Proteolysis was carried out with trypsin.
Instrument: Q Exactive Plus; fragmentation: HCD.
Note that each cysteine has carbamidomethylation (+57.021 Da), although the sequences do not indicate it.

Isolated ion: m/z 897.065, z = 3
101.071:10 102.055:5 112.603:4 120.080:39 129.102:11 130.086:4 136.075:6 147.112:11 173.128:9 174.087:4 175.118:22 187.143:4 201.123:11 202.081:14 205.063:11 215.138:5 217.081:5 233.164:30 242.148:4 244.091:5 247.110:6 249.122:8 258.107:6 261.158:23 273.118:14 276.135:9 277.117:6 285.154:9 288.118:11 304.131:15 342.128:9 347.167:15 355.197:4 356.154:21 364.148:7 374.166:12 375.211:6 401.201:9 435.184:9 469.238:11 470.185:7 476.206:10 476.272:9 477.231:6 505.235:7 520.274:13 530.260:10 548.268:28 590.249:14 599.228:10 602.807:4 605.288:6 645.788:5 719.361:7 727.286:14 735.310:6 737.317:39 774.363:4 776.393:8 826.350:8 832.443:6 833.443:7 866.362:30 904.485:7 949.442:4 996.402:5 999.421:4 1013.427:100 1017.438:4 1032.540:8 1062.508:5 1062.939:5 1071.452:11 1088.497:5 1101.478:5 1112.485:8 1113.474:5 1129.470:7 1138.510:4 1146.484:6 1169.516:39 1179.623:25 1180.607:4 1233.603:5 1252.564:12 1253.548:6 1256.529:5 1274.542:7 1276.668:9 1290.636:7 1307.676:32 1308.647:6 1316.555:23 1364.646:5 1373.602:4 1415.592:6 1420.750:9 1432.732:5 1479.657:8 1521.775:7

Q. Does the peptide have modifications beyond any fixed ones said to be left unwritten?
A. Yes, the following: oxidation on M13.

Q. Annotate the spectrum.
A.
y1+ +R 175.118
y3+ +GD 347.167
y3++ 174.087
y4+ +E 476.206
y5+ +N 590.249
y6+ +F 737.317
y7+ +E 866.362
y8+ +F 1013.427
y9+ +V 1112.485
y10+ +G 1169.516
y11+ +M(ox) 1316.555
y18++ 1071.452
b2+ +LF 261.158
b4+ +TD 477.231
b5+ +A 548.268
b7+ +PE 774.363
b9+ +DQ 1017.438
b10+ +E 1146.484
b11+ +Q 1274.542
b12+ +V 1373.602
y2-NH3+ 273.118
y8-NH3+ 996.402
y18-NH3++ 1062.939
b5-H2O+ 530.260
b10-NH3+ 1129.470
b11-H2O+ 1256.529
a2+ 233.164
a5+ 520.274
internal M(ox)G 205.063
internal TD 217.081
internal DQ 244.091
internal VM(ox) 247.110
internal FT 249.122
internal QE 258.107
internal FE 277.117
internal TDA 288.118
internal VM(ox)G 304.131
internal PED 342.128
internal FTD 364.148
internal FTDA 435.184
internal PEDQ 470.185
internal PEDQE 599.228
internal PEDQEQ 727.286
imm(Q) 101.071
imm(E) 102.055
imm(F) 120.080

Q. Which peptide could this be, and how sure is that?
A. LFTDAPEDQEQVM(ox)GVFEFNEGDR (confidence 99%)

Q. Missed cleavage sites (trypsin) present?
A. None were missed.